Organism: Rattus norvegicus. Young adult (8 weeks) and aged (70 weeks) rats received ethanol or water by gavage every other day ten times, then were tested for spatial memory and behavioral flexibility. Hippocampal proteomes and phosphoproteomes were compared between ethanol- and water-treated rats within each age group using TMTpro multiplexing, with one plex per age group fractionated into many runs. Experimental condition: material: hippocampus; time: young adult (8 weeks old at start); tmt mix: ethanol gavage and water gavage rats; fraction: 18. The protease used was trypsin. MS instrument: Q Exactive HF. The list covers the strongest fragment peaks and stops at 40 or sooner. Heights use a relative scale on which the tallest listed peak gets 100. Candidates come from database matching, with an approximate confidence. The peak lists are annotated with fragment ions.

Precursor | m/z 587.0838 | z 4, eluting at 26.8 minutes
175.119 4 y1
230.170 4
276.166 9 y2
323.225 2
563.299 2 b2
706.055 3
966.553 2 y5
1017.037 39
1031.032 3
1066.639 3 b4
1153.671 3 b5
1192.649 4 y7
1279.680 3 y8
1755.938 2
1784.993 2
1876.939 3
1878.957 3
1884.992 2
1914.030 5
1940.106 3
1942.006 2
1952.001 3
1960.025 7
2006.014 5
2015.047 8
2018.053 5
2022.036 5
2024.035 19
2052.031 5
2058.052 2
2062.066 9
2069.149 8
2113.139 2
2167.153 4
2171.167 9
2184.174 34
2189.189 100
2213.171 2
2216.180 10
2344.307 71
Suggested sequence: [TMTpro]-EEAK[TMTpro]SPEK[TMTpro]EETR - 0.90
Mods: a TMTpro tag on the N-terminus, a TMTpro tag on K4 and a TMTpro tag on K8 | Chemical formula: C82[13C]21H172N20[15N]6O34 | Calculated monoisotopic mass: 2344.3056 Da | Source protein: Neurofilament heavy polypeptide (Nefh, P16884) | Position in protein: 856-867 | Taxon: Rattus norvegicus | Neutral mass: 2344.306 Da